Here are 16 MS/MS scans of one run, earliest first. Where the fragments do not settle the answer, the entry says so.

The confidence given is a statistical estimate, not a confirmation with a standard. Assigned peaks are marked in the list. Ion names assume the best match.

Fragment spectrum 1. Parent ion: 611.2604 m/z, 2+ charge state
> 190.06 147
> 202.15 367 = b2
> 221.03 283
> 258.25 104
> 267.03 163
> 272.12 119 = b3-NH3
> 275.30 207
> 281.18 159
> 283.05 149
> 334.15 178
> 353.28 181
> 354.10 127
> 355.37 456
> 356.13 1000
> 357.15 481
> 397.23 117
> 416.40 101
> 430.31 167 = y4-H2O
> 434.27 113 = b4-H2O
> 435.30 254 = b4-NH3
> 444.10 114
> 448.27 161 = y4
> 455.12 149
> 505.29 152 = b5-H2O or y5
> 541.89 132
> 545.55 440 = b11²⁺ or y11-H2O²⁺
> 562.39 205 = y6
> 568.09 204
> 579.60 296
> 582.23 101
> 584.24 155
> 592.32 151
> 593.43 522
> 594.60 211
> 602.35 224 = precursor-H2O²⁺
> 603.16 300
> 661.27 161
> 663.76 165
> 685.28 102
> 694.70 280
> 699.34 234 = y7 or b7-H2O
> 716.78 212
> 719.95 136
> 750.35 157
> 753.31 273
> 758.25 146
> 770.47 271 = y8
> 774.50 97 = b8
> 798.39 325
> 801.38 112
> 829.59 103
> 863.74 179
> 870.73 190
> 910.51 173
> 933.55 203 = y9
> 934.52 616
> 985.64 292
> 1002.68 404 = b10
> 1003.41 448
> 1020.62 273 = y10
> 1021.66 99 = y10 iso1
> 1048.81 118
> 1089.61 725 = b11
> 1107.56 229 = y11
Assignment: NSSYAHGGLDSN
Confidence in the match: 0.99

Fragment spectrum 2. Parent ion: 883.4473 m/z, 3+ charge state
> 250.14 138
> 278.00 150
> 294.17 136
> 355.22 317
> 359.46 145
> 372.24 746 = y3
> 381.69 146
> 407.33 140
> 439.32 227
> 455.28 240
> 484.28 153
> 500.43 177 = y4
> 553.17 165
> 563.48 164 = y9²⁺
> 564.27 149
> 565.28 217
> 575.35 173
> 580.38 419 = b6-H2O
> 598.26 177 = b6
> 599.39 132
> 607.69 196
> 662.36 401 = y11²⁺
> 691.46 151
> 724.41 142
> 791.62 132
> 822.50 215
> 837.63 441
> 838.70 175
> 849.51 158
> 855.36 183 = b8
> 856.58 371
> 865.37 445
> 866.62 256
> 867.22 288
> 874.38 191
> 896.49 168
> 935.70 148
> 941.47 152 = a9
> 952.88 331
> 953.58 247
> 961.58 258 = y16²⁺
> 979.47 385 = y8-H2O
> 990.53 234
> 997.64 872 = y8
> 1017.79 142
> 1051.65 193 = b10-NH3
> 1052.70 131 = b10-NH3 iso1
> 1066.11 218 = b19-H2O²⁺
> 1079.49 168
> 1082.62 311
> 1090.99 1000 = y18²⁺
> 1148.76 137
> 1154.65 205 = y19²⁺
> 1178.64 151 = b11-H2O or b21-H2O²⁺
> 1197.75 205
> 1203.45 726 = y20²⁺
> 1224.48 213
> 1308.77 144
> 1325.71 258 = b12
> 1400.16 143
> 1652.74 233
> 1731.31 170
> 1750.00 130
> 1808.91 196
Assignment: VGSPQEEQNVQETPKPW(ox)VVQPQK
Confidence in the match: 0.70
Next best: something else, probability 0.30

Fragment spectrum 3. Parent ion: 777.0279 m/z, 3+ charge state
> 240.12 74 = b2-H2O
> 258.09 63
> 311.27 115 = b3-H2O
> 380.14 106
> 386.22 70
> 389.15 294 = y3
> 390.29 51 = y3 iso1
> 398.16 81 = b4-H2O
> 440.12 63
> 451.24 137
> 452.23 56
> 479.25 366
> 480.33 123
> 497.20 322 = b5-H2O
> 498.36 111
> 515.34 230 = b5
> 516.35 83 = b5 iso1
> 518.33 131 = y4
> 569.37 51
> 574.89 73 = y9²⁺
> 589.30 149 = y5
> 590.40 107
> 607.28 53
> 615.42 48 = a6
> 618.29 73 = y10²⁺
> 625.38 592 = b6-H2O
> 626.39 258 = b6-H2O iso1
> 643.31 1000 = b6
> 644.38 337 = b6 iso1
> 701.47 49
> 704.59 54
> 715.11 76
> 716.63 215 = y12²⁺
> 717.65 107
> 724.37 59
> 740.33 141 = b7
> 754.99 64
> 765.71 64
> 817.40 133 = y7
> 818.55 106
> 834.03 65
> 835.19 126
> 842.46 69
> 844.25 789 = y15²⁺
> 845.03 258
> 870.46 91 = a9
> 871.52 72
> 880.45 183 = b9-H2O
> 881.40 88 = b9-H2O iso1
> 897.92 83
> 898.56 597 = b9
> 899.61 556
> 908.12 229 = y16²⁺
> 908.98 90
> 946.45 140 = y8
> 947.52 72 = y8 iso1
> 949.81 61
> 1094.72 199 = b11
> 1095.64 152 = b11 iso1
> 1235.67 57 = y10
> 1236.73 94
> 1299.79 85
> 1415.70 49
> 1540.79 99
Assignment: EQASVQPGTPVSW(ox)ENNAENQK
Confidence in the match: 0.90

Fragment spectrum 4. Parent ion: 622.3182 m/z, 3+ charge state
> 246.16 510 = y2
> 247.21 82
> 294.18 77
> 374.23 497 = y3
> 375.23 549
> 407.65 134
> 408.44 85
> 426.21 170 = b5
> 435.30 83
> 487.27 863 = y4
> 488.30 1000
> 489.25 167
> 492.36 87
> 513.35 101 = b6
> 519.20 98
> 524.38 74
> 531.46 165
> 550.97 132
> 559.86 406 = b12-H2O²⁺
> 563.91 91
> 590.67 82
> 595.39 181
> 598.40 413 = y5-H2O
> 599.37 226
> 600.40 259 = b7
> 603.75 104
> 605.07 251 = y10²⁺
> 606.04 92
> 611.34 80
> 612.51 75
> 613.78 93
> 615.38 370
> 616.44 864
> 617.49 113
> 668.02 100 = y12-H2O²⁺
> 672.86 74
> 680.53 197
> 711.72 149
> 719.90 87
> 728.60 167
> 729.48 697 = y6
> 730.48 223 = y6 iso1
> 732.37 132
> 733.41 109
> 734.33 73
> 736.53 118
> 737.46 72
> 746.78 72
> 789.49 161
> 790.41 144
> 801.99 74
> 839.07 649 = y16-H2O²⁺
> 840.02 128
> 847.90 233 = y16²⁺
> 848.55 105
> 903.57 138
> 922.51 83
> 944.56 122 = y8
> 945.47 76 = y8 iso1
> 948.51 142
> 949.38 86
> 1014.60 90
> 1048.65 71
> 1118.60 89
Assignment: GLPSASSGTYSQLQ(deam)LQAR
Confidence in the match: 0.50
Next best: GLPSASSGTYSQLQLQ(deam)AR, probability 0.40

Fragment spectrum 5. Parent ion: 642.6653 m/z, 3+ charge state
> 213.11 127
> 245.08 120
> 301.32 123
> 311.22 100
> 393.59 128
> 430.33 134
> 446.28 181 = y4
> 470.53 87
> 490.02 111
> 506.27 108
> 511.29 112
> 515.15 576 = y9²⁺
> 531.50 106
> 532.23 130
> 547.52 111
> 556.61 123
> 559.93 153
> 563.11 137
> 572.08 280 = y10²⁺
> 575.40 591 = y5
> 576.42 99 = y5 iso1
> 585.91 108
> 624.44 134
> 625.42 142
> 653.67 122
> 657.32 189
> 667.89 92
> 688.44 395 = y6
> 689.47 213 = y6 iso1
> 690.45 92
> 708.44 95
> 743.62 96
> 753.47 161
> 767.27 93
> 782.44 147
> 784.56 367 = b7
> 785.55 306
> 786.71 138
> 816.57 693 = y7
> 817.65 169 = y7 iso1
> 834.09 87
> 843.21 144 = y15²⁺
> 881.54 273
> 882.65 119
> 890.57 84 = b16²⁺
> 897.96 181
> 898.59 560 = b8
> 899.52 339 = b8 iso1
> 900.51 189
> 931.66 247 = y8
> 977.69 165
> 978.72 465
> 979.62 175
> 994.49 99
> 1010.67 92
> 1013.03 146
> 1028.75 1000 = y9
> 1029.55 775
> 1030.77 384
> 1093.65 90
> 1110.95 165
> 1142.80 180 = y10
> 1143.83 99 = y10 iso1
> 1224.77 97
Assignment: LKN(deam)GEQLNPDQLEAVEK
Confidence in the match: 0.80
Next best: LKNGEQ(deam)LNPDQLEAVEK, probability 0.15

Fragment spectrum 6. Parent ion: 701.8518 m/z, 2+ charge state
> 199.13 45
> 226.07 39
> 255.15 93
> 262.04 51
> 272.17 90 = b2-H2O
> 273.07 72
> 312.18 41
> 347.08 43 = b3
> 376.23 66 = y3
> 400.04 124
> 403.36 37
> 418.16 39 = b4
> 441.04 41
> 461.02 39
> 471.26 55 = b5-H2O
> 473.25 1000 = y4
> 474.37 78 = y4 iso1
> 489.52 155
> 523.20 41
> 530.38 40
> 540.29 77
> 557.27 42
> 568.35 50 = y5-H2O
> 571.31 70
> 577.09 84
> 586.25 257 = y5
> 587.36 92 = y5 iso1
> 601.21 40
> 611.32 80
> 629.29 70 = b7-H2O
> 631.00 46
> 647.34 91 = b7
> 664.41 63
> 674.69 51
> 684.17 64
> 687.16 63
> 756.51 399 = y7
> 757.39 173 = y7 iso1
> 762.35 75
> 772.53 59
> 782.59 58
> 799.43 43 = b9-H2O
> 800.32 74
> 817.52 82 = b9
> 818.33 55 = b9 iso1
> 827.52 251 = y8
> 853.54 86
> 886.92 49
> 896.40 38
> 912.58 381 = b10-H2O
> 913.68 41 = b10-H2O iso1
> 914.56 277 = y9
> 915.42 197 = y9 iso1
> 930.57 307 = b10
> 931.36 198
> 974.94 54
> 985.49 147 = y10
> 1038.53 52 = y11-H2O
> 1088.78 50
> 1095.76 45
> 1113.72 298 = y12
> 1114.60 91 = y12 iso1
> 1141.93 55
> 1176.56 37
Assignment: SW(ox)GAASAGLLPNDK
Confidence in the match: 0.75
Next best: something else, probability 0.25

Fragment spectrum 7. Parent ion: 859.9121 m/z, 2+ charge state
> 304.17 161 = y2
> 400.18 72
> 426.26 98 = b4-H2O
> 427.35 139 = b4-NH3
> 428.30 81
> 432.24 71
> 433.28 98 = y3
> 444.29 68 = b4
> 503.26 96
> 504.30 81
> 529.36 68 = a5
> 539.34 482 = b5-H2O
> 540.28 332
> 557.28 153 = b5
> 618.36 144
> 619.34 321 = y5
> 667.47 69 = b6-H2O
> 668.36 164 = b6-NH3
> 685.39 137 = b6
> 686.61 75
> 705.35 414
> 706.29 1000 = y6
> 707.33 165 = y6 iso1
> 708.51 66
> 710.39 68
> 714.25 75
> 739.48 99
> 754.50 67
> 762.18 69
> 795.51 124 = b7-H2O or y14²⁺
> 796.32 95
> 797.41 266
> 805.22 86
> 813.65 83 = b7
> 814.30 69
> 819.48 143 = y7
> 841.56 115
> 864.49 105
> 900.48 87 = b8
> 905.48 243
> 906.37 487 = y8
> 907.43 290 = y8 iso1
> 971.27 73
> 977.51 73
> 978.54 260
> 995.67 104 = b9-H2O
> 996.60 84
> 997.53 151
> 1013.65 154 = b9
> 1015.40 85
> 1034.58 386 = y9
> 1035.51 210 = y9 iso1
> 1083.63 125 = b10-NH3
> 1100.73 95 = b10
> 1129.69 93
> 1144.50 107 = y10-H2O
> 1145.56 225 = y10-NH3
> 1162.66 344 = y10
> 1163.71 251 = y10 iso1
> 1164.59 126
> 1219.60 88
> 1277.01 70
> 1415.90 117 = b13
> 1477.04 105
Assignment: Q(deam)ISNLQQSISDAEQ(deam)R
Confidence in the match: 0.60
Next best: QISN(deam)LQQSISDAEQ(deam)R, probability 0.35

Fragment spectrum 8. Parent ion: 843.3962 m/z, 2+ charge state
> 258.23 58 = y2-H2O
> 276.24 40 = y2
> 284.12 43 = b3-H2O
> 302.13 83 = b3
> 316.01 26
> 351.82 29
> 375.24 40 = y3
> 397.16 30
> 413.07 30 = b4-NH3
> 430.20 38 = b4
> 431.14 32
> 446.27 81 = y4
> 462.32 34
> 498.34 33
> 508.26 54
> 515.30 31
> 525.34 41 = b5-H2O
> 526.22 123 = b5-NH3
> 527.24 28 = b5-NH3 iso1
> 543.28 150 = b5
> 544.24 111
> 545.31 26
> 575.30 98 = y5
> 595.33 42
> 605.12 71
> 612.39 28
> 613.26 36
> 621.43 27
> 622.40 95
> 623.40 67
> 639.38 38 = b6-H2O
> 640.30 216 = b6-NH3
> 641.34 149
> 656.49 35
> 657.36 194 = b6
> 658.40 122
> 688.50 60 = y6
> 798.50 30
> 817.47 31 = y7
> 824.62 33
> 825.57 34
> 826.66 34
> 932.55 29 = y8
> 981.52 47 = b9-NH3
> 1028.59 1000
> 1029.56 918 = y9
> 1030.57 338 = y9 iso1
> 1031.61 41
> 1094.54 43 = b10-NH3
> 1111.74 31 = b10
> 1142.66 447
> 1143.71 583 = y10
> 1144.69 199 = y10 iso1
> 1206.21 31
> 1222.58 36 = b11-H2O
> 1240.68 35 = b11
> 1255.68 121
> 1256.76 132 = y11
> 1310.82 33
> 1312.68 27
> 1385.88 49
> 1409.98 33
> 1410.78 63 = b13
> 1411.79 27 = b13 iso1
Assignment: N(deam)GEQLNPDQ(deam)LEAVEK
Confidence in the match: 0.75
Next best: NGEQ(deam)LNPDQ(deam)LEAVEK, probability 0.15

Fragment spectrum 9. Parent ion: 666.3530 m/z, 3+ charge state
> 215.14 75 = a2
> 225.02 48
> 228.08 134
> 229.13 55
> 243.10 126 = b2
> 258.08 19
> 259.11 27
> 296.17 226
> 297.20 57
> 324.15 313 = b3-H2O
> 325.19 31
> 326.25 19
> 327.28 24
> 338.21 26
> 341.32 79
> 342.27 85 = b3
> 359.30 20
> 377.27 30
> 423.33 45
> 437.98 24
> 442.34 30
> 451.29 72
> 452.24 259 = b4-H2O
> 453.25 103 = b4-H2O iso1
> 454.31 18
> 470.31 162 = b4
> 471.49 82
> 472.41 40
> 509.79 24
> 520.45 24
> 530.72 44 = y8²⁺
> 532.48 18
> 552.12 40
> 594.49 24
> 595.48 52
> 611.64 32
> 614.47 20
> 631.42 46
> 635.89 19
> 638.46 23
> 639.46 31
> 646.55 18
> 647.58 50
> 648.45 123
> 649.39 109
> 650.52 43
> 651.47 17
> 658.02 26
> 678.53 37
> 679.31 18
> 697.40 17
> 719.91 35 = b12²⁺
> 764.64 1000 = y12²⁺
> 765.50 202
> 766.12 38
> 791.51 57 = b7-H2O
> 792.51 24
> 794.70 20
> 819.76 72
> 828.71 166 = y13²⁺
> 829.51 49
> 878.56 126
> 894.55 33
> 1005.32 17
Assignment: ELVQPEIQPQEFLN(deam)RR
Confidence in the match: 0.45
Next best: ELVQPEIQPQ(deam)EFLNRR, probability 0.30; ELVQPEIQ(deam)PQEFLNRR, probability 0.10; something else, probability 0.15

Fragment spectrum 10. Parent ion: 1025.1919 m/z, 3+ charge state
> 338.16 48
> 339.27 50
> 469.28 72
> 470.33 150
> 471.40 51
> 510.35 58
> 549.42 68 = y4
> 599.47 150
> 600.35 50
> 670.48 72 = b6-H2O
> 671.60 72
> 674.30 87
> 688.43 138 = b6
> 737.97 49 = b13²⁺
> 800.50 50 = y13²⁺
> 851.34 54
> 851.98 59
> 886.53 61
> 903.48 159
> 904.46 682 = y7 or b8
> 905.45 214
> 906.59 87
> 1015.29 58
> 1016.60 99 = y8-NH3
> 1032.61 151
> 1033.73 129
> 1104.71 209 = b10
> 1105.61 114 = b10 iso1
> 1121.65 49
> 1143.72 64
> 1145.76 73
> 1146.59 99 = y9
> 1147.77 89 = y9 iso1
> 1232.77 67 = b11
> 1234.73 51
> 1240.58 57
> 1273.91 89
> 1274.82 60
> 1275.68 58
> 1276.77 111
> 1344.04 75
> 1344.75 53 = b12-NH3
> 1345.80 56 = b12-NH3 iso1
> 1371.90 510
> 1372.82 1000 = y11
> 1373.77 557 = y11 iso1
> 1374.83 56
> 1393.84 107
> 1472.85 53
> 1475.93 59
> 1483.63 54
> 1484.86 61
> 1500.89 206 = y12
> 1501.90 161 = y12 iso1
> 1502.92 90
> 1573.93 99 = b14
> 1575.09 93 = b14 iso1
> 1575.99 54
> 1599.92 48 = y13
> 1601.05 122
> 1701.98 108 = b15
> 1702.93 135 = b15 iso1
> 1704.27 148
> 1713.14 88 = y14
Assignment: TESIKESESLKELVQPEIQ(deam)PQ(deam)EFLNR
Confidence in the match: 0.55
Next best: TESIKESESLKELVQ(deam)PEIQPQ(deam)EFLNR, probability 0.15; TESIKESESLKELVQPEIQ(deam)PQEFLN(deam)R, probability 0.10; TESIKESESLKELVQ(deam)PEIQ(deam)PQEFLNR, probability 0.05

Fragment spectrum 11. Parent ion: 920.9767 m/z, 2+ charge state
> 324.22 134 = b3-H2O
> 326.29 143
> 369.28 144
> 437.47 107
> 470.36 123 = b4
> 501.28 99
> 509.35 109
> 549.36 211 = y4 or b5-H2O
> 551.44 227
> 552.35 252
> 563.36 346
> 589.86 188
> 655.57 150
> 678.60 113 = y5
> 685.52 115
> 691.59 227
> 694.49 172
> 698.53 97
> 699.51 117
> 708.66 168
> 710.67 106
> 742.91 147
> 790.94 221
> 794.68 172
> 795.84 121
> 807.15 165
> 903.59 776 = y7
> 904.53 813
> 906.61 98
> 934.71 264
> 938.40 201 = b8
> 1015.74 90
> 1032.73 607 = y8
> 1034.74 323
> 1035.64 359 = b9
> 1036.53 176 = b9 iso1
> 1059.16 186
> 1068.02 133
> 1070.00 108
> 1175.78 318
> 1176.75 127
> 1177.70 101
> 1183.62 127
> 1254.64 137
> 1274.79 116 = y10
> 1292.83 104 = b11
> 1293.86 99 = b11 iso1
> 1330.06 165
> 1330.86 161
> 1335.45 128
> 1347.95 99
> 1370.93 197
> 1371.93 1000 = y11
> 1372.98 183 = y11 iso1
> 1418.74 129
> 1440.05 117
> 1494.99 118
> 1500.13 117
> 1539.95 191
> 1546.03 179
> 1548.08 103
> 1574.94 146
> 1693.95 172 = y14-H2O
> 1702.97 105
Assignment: ELVQPEIQ(deam)PQEFLNR
Confidence in the match: 0.90
Next best: ELVQPEIQPQ(deam)EFLNR, probability 0.05

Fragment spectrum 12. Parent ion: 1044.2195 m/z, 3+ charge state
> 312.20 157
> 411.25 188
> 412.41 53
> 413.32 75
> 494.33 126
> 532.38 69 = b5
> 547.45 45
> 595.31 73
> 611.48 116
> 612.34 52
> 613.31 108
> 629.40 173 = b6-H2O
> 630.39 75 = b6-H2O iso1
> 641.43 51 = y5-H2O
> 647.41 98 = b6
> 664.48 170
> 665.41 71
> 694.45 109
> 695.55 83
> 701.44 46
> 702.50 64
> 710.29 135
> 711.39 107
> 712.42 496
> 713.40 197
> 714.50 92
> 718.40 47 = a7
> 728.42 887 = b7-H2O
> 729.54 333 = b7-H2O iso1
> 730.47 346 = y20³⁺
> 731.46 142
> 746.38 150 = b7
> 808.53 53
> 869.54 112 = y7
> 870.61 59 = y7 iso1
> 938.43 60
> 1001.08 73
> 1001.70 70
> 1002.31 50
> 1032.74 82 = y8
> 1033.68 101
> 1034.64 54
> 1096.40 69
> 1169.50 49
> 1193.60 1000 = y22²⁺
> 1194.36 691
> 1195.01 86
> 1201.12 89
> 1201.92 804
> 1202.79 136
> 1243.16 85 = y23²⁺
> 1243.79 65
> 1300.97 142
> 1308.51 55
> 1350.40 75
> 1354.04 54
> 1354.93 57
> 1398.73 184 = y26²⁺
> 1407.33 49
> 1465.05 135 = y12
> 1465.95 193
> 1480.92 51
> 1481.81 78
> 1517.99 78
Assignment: SM(ox)TPVDVPVTSPAAAILPVHVYPLPQQMR
Confidence in the match: 0.50
Next best: something else, probability 0.50

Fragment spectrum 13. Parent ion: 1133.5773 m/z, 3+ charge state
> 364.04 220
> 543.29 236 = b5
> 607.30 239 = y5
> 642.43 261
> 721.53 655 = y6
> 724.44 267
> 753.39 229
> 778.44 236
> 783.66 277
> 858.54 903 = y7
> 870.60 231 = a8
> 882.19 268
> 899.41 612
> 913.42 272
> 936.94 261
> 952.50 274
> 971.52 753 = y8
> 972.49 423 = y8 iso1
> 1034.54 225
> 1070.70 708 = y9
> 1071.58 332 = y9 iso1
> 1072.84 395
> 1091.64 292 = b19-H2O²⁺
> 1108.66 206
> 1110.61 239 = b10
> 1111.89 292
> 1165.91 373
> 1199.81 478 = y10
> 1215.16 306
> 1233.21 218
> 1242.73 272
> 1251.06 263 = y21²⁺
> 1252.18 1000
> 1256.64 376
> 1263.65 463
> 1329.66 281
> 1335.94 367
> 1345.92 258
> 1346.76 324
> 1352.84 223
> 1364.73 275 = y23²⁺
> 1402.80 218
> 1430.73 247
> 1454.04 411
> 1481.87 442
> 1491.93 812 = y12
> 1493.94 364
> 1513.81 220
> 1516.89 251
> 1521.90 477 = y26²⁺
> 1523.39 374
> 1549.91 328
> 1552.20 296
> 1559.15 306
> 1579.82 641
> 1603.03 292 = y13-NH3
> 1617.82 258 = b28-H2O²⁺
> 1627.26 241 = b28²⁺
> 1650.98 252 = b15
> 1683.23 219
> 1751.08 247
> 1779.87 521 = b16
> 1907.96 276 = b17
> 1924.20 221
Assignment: LKN(deam)GEQLNPDQLEAVEKYEEVLHNLEFAK
Confidence in the match: 0.90
Next best: LKNGEQ(deam)LNPDQLEAVEKYEEVLHNLEFAK, probability 0.05

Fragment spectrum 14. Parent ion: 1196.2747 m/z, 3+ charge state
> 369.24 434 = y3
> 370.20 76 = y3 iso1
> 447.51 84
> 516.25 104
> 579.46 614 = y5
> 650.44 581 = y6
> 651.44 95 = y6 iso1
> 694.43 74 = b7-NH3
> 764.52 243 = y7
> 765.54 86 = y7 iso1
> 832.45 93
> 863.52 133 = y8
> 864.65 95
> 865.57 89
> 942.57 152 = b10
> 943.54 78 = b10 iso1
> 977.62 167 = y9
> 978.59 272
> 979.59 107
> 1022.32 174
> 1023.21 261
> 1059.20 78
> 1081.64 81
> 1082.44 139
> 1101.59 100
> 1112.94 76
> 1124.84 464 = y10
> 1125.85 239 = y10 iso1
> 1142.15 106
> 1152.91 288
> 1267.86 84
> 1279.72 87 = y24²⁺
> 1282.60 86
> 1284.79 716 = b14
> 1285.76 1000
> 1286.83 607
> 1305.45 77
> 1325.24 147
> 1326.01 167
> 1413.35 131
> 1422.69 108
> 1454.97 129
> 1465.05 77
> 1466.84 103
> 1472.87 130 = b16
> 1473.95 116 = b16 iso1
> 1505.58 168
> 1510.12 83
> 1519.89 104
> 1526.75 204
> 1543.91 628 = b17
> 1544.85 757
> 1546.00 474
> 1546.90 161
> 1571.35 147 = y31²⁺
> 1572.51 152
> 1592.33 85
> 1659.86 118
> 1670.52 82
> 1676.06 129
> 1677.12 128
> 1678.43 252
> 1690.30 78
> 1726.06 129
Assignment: GFQLPPASGSSAAISTAPFQAM(ox)Q(deam)TVFNVNAPLPPR
Confidence in the match: 0.30
Next best: GFQLPPASGSSAAISTAPFQ(deam)AM(ox)QTVFNVNAPLPPR, probability 0.25; GFQLPPASGSSAAISTAPFQAM(ox)QTVFN(deam)VNAPLPPR, probability 0.15; GFQLPPASGSSAAISTAPFQAM(ox)QTVFNVNAPLPPR selected as M+1, probability 0.05; something else, probability 0.25

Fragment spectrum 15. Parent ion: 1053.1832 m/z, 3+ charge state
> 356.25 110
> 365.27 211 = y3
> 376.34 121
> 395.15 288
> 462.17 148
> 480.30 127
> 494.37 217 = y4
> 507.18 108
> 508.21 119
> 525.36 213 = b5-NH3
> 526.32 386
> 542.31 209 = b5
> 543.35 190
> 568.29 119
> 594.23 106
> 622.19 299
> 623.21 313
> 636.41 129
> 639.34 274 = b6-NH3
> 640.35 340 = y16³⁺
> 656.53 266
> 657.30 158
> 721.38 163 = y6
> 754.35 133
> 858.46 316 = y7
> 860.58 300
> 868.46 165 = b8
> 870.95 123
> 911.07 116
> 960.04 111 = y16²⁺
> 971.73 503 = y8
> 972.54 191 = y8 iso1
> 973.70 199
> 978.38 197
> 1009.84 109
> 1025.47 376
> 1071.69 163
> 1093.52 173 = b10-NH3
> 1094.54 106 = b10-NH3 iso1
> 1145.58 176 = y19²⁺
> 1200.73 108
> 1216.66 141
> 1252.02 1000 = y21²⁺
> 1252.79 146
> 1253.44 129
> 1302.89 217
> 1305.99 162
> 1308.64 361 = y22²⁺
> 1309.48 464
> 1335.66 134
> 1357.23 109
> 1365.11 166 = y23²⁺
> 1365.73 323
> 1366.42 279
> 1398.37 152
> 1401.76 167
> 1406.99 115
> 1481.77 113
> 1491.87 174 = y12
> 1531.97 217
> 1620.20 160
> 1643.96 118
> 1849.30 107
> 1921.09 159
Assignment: NGEQLNPDQ(deam)LEAVEKYEEVLHNLEFAK
Confidence in the match: 0.35
Next best: NGEQLNPDQLEAVEKYEEVLHN(deam)LEFAK, probability 0.20; something else, probability 0.45

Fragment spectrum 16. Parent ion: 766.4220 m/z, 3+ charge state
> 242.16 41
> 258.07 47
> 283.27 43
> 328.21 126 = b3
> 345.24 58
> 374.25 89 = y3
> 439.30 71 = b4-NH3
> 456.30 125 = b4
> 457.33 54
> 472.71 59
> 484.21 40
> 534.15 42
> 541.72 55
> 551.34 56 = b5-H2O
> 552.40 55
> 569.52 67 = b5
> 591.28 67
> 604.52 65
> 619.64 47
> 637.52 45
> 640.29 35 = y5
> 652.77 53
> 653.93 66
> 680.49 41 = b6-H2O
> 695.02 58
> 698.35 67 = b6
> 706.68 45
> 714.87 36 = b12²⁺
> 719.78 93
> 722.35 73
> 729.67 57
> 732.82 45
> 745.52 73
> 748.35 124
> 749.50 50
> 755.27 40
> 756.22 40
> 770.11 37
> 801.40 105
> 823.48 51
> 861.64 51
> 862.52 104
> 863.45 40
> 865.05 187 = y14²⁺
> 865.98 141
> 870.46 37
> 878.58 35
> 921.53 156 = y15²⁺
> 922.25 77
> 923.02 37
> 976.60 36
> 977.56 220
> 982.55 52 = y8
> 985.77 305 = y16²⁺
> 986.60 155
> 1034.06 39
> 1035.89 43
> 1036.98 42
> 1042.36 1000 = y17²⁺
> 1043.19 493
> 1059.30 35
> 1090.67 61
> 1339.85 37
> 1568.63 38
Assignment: TILQIQ(deam)YVLQNLTQEHVQK
Confidence in the match: 0.55
Next best: TILQIQYVLQ(deam)NLTQEHVQK, probability 0.20; TILQIQYVLQN(deam)LTQEHVQK, probability 0.15; TILQIQYVLQNLTQ(deam)EHVQK, probability 0.05

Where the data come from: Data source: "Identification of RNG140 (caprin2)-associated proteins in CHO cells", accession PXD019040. The analysed material came from Rattus norvegicus. Anti-GFP agarose immunoprecipitation from cell lysates, PBS washes, SDS-PAGE with Coomassie staining, excision of gel slices, in-gel trypsin digestion, LC-MS/MS on an LTQ Orbitrap Elite. Conditions of this sample: strain: CHO; material: cells; genotype: stable expression of RNG140-GFP; treatment: anti-GFP immunoprecipitation; extract: immunoprecipitate, in-gel trypsin digest. The peptides come from proteins digested with trypsin. Measured on LTQ Orbitrap Elite. Fragment tolerance: 0.5 m/z.